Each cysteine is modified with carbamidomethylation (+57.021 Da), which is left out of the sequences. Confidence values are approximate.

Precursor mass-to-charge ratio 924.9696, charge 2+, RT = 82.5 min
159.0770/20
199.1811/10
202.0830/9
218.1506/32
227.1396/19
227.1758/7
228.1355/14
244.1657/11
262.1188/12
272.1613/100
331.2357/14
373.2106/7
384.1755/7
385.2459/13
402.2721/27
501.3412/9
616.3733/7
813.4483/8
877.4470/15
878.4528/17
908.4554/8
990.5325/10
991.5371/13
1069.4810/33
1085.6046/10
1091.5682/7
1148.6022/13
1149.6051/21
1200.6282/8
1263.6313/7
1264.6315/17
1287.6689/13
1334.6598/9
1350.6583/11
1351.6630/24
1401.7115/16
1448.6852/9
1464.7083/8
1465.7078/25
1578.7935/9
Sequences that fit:
- SAILNSDGTLNM[+15.9949]DVALAK [very strong]
Modified residues: oxidation on M12
Elemental formula: C77H133N21O29S
Error: -2.8 ppm
Intensity explained: 55%
Bonds covered: 13 of 17
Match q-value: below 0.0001
Order not shown by the fragments: S1-A2, G8-T9, N11-M12, A17-K18
Fragment annotation:
218.1506: y2
331.2357: y3
402.2721: y4
501.3412: y5
616.3733: y6
877.4470: y8
990.5325: y9
1148.6022: y11
1263.6313: y12
1350.6583: y13
1464.7083: y14
159.0770: b2
272.1613: b3
385.2459: b4
813.4483: y8-CH4SO
244.1657: a3
199.1811: internal-IL-CO
202.0830: internal-NS
227.1758: internal-IL
228.1355: internal-LN

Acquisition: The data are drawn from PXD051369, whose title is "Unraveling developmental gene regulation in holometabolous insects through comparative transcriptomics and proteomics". The sample was prepared from Bombyx mori. Recorded for this sample: material: whole animal; time: pupa, day 3 post-pupation; stage: pupa. Protease used: trypsin. The peptide ions were fragmented by HCD; the mass spectrometer was Orbitrap Exploris 480.